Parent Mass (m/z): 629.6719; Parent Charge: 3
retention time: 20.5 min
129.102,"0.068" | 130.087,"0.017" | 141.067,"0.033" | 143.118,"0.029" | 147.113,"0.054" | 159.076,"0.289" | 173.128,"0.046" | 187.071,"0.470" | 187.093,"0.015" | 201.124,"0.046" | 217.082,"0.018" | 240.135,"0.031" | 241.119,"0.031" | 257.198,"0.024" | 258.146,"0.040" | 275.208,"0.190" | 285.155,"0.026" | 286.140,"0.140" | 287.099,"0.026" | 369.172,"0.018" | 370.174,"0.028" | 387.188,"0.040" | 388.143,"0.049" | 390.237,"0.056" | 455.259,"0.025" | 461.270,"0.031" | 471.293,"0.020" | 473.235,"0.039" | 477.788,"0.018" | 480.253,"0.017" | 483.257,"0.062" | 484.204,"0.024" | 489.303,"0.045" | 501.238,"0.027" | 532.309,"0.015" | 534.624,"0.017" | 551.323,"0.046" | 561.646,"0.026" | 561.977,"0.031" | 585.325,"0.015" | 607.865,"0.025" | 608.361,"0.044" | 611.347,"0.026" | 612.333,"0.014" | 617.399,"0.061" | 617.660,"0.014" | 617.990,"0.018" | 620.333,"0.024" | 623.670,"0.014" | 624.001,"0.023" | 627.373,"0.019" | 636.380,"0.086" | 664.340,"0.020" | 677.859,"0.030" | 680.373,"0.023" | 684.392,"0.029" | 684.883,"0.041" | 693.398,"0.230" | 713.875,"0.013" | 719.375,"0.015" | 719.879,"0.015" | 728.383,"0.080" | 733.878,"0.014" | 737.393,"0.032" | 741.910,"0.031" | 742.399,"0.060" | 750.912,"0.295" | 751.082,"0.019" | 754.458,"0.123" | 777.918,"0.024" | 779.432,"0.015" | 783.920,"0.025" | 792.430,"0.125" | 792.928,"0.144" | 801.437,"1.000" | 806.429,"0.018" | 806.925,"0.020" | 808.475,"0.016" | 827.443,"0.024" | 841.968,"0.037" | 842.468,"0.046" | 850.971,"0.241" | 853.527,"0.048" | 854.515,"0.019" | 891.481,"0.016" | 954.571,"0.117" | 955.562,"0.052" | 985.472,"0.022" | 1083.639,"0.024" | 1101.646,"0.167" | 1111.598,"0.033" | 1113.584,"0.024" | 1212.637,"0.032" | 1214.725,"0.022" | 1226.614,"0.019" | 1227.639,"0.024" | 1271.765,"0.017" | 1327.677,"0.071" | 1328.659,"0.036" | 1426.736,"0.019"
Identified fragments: 147.113 = y1 +K; 275.208 = y2 +K; 390.237 = y3 +D; 489.303 = y4 +V; 617.399 = y5 +K; 754.458 = y6 +H; 853.527 = y7 +V; 954.571 = y8 +T; 477.788 = y8^2; 1101.646 = y9 +F; 551.323 = y9^2; 1214.725 = y10 +L; 607.865 = y10^2; 636.380 = y11^2 +G; 693.398 = y12^2 +N; 750.912 = y13^2 +D; 801.437 = y14^2 +T; 534.624 = y14^3; 850.971 = y15^2 +V; 187.071 = b2 +DA; 286.140 = b3 +V; 387.188 = b4 +T; 129.102 = y1-H2O; 130.087 = y1-NH3; 257.198 = y2-H2O; 471.293 = y4-H2O; 1083.639 = y9-H2O; 627.373 = y11-H2O^2; 684.392 = y12-H2O^2; 684.883 = y12-NH3^2; 741.910 = y13-H2O^2; 742.399 = y13-NH3^2; 792.430 = y14-H2O^2; 792.928 = y14-NH3^2; 841.968 = y15-H2O^2; 484.204 = b5-H2O; 159.076 = a2; 258.146 = a3; 623.670 = prec-H2O^3; 624.001 = prec-NH3^3; 173.128 = internal VT-CO; 201.124 = internal VT; 217.082 = internal TD; 285.155 = internal NGL; 287.099 = internal DNG; 480.253 = internal HKVD; 842.468 = y15-H2O^2 isotope
What it could be:
* DAVTDNGLFTVHKVDKK (prob. 99%)
PTMs: none; Chemical formula: C83H135N23O27; Theoretical neutral mass: 1885.9898 Da; Matched intensity: 77%; Protein match: Zinc-dependent metalloprotease (Celly_1656, F0RAS4); Position in protein: 56-72; Species: Cellulophaga lytica; Residues the ladder does not order: D1-A2

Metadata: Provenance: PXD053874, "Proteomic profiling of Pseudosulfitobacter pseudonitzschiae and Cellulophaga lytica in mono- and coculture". Species listed for the study: Cellulophaga lytica and Pseudosulfitobacter pseudonitzschiae. Sample details: material: cells from agar colonies; medium: RMAR agar (1.2% agar). The protease here was trypsin. Run on Orbitrap Exploris 480, fragmented with HCD.